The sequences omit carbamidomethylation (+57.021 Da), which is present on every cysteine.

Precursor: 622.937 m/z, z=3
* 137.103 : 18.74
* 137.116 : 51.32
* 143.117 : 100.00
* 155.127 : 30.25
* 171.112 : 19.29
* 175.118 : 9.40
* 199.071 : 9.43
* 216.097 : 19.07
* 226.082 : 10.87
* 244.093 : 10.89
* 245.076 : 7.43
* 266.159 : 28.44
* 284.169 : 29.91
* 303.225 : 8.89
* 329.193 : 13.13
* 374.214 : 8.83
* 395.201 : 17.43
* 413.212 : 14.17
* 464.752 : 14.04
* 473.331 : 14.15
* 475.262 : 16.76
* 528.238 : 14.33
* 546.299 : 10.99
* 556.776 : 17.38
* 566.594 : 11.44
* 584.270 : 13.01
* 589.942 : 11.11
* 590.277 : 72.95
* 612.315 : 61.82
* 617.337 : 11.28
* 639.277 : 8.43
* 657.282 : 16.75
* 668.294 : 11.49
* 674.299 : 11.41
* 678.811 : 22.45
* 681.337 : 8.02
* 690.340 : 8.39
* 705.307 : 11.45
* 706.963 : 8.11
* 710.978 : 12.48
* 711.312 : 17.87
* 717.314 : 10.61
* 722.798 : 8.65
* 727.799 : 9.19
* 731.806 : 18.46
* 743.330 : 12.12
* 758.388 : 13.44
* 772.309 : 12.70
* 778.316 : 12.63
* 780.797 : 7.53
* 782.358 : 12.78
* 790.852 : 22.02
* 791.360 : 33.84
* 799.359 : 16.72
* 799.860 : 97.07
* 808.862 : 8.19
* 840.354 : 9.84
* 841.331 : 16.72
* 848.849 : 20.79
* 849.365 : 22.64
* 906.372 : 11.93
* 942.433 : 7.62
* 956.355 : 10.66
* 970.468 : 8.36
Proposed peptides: {"AVK(+8)R(+10)PNEDS(ph)DEDEEK(+8)": "near certain"}
Formula: C52[13C]18H114N13[15N]8O35P
Matched peaks:
155.127  y1
284.169  y2
413.212  y3
528.238  y4
657.282  y5
772.309  y6
780.797  y12²⁺
848.849  y13²⁺
171.112  b2
473.331  b4
464.752  b8²⁺
727.799  b12²⁺
137.116  y1-H2O
266.159  y2-H2O
395.201  y3-H2O
639.277  y5-H2O
841.331  y7-H3PO4
956.355  y8-H3PO4
731.806  y12-H3PO4²⁺
799.860  y13-H3PO4²⁺
556.776  b10-H3PO4²⁺
678.811  b12-H3PO4²⁺
743.330  b13-H3PO4²⁺
143.117  a2
590.277  prec-H3PO4³⁺
216.097  NE-CO internal
226.082  NE-H2O internal
244.093  NE internal
245.076  ED internal
303.225  K(+8)R(+10) internal
849.365  y13²⁺ 13C

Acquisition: Derived from Homo sapiens. Mass spectrometer: Orbitrap Fusion.